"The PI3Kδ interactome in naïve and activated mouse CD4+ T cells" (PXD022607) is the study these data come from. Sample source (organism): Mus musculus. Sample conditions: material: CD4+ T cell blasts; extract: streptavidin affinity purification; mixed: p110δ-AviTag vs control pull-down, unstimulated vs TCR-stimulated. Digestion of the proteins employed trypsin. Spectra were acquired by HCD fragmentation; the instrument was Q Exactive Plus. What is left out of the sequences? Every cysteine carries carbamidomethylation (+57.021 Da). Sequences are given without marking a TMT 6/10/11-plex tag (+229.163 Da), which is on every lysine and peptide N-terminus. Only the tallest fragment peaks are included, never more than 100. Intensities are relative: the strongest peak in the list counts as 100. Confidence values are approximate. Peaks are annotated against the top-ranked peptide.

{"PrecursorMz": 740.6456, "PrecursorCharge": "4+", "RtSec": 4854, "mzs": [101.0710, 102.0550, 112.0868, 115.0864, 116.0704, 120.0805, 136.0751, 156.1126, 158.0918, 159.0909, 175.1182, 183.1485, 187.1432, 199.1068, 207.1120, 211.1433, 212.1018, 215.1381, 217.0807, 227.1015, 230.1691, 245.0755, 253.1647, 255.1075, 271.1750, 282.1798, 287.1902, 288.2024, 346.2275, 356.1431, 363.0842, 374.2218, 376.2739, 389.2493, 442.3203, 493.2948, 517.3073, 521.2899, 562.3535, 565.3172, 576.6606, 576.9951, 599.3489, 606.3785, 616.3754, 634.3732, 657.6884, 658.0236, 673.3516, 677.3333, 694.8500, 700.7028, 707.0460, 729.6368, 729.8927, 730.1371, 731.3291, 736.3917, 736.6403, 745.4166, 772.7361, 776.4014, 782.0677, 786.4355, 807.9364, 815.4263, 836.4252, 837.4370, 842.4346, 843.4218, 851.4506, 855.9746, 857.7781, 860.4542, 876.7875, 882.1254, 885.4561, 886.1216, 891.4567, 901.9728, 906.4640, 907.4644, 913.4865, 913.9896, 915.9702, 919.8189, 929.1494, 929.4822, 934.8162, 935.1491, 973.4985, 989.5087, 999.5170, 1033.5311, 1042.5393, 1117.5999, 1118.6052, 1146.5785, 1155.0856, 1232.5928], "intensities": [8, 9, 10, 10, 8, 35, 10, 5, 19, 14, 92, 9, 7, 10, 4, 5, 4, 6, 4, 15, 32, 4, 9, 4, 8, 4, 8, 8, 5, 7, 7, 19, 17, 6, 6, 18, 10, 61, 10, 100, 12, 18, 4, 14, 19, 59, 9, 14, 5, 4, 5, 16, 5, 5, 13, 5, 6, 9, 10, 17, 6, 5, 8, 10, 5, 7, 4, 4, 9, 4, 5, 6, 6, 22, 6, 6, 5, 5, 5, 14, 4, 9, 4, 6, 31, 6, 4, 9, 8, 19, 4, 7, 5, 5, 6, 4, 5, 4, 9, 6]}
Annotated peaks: 101.0710 is imm(Q) | 102.0550 is imm(E) | 112.0868 is imm(R-NH3) | 120.0805 is imm(F) | 158.0918 is y1-NH3 | 175.1182 is y1 | 183.1485 is internal LP-CO | 187.1432 is internal TL-CO | 199.1068 is internal PE-CO | 211.1433 is internal LP | 215.1381 is internal TL | 217.0807 is internal SE | 227.1015 is internal PE | 230.1691 is whole tag | 245.0755 is internal DE | 271.1750 is y2-NH3 | 287.1902 is b1 | 288.2024 is y2 | 346.2275 is a2 | 356.1431 is internal PEE | 374.2218 is b2 | 389.2493 is y3 | 493.2948 is a3 | 517.3073 is y4 | 521.2899 is b3 | 565.3172 is y9++ | 576.6606 is y14+++ | 576.9951 is y14+++ isotope | 599.3489 is y5-NH3 | 606.3785 is a4 | 616.3754 is y5 | 634.3732 is b4 | 657.6884 is y16+++ | 658.0236 is y16+++ isotope | 673.3516 is y11++ | 694.8500 is b10++ | 729.8927 is y12++ | 736.3917 is p-NH3++++ | 736.6403 is p-NH3++++ isotope | 745.4166 is y6 | 782.0677 is b18+++ | 786.4355 is y13++ | 807.9364 is b12++ | 842.4346 is y7-H2O | 843.4218 is y7-NH3 | 851.4506 is b13++ | 855.9746 is y14-NH3++ | 857.7781 is b20+++ | 891.4567 is b21+++ | 907.4644 is b14-NH3++ | 913.4865 is y15-NH3++ | 913.9896 is y15-NH3++ isotope | 915.9702 is b14++ | 929.1494 is b22+++ | 929.4822 is b22+++ isotope | 989.5087 is b7 | 999.5170 is y8-NH3 | 1155.0856 is y19-NH3++ | 1232.5928 is b9
Peptide candidates:
1. GSFLPEEQDRLLSELRDEVQTLR | secure, 99%
Chemical formula: C125[13C]4H212N35[15N]O43
Monoisotopic mass: 2958.5614 Da
Intensity explained: 74%
Source protein: Kinesin-like protein KIF15 (Kif15, Q6P9L6)
Species: Mus musculus
Precursor neutral mass: 2958.553 Da
Stretches of unproven order: P5-E7, Q8-D9, L15-D17